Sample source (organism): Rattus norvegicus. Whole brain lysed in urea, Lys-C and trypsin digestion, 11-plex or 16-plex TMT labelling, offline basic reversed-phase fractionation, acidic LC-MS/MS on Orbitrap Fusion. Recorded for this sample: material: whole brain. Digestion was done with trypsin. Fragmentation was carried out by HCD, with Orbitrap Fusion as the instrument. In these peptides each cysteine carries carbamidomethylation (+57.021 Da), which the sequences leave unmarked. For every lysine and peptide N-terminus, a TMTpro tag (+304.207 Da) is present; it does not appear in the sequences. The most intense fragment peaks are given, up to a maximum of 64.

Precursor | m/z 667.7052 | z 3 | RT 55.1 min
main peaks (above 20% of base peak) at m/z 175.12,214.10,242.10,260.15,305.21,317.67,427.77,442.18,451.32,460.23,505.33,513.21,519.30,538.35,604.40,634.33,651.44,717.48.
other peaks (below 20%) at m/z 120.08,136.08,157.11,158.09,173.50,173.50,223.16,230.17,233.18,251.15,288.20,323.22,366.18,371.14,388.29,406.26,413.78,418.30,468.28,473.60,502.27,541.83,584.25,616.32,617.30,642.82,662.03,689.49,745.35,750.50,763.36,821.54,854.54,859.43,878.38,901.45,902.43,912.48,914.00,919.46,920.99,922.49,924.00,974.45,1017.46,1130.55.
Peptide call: TVVLHIDGLDDTSRR [very high, 99%]
Mods: only the fixed ones
Elemental formula: C79[13C]7H146N24[15N]2O28
Bond coverage: 9 of 14
Organism: Rattus norvegicus
Order taken from the database: I6-D7, G8-D10, T12-R14
Fragment ions:
y1	175.12
y4	519.30
y4++	260.15
y5	634.33
y5++	317.67
y8	919.46
y8++	460.23
y11++	642.82
b1	406.26
b2	505.33
b3	604.40
b4	717.48
b5	854.54
b5++	427.77
b7++	541.83
b14++	914.00
y1-H2O	157.11
y1-NH3	158.09
y4-NH3	502.27
y4-H2O++	251.15
y5-H2O	616.32
y5-NH3	617.30
y6-H2O++	366.18
y8-H2O	901.45
y8-NH3	902.43
y9-NH3	1017.46
y10-NH3	1130.55
a4	689.49
precursor-NH3+++	662.03
tag ion	305.21